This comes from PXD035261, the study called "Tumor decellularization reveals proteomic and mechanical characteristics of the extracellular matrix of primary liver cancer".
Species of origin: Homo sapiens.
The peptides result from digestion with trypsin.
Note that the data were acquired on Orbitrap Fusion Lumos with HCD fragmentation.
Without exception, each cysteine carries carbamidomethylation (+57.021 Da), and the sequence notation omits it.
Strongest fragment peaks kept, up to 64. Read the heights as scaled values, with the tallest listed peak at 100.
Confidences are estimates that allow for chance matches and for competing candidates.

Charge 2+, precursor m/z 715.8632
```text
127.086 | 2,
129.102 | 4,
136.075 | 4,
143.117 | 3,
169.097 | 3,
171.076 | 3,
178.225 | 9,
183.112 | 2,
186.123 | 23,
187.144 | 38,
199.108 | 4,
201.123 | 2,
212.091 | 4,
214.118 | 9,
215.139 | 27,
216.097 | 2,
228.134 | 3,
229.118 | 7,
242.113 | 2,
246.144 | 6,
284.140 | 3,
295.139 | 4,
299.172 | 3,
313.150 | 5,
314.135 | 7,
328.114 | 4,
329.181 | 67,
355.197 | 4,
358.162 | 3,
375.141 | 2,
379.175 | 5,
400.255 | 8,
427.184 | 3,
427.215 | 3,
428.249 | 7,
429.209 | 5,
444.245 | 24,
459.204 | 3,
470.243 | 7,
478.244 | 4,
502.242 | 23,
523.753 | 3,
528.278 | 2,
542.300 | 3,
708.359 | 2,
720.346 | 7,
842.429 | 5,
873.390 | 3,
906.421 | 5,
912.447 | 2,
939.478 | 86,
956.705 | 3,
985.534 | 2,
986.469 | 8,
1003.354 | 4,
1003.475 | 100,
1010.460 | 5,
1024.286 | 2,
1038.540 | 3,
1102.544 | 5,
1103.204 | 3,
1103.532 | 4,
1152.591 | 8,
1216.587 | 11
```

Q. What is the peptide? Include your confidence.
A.
* TINVPWNQVGM(+15.99)R	99%

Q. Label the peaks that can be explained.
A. internal NV-CO at 186.12 | a2 at 187.14 | internal NV at 214.12 | b2 at 215.14 | internal IN at 228.13 | internal PW at 284.14 | b3 at 329.18 | y3 at 379.18 | a4 at 400.26 | b4 at 428.25 | y8-CH4SO²⁺ at 470.24 | y4 at 478.24 | y8²⁺ at 502.24 | y5-CH4SO at 542.30 | y6 at 720.35 | y7-CH4SO at 842.43 | y7 at 906.42 | y8-CH4SO at 939.48 | y8 at 1003.48 | y9-CH4SO at 1038.54 | y9 at 1102.54 | y10-CH4SO at 1152.59 | y10 at 1216.59